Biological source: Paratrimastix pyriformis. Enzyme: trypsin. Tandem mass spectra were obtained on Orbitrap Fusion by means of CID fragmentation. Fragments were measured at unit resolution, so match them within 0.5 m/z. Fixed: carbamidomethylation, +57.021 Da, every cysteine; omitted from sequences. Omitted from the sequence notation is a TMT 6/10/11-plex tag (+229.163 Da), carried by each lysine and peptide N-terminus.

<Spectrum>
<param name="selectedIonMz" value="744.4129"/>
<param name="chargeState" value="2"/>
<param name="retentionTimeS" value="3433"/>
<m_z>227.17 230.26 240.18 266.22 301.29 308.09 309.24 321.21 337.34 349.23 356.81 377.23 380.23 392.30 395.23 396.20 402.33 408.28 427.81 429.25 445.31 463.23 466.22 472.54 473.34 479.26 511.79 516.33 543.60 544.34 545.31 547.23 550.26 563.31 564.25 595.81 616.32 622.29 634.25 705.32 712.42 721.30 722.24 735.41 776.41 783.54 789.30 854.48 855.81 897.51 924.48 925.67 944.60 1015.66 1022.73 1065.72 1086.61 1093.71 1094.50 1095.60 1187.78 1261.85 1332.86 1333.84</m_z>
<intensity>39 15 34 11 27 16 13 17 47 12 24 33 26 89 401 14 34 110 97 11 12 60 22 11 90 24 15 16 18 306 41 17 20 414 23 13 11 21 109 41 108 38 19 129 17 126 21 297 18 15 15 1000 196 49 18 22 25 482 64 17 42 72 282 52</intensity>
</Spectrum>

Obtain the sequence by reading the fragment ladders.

For the precursor at m/z 744.4129 in charge state 2+, the neutral mass is 1486.811 Da.

y series, read from the C-terminus, beginning at water plus a proton (19.018):
y2 227.17: +208.15 = a mass that would fit A + H
y4 395.23: +168.06 = a mass that would fit A + P
y5 466.22: +70.99 = A
y6 563.31: +97.09 = P
y7 634.25: +70.94 = A
y8 705.32: +71.07 = A
y ion 944.60: +239.28 = a gap of unknown composition
y ion 1015.66: +71.06 = A
y ion 1086.61: +70.95 = A
y ion 1187.78: +101.17 = T
MH+ - last y ion: 300.04 = A with the terminal +229.16

b series, N-terminal end first, starting from the mass of a proton (1.007):
b1 301.29: +300.28 = A with the terminal +229.16
b2 402.33: +101.04 = T
b3 473.34: +71.01 = A
b4 544.34: +71.00 = A
b6 712.42: +168.08 = a mass that would fit A + P
b7 783.54: +71.12 = A
b8 854.48: +70.94 = A
b9 925.67: +71.19 = A
b11 1093.71: +168.04 = a mass that would fit A + P
b13 1261.85: +168.14 = a mass that would fit A + P
b14 1332.86: +71.01 = A
The gap from the last b ion to the whole peptide (MH+, less water) is 136.95, which corresponds to H

Sequence with mass gaps: ATAA<gap 168.08>AAAPA<gap 168.14>AH.

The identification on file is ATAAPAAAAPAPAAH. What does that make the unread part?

168.08: PA, 168.090 by calculation
168.14: PA, 168.090 by calculation
Its calculated mass is 1486.810 Da, and the precursor gives 1486.811.

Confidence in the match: 0.99
Annotated peaks: 925.67 b9, 1093.71 b11, 563.31 y6, 395.23 y4, 544.34 b4, 854.48 b8, 1332.86 b14, 944.60 y11, 735.41 prec-H2O 2+, 783.54 b7, 634.25 y7, 712.42 b6, 473.34 b3, 1261.85 b13, 1333.84 b14 isotope, 1015.66 y12, 1187.78 y14, 705.32 y8, 227.17 y2, 402.33 b2, 377.23 y4-H2O, 301.29 b1, 1086.61 y13, 564.25 y6 isotope, 1065.72 a11, 466.22 y5, 396.20 y4 isotope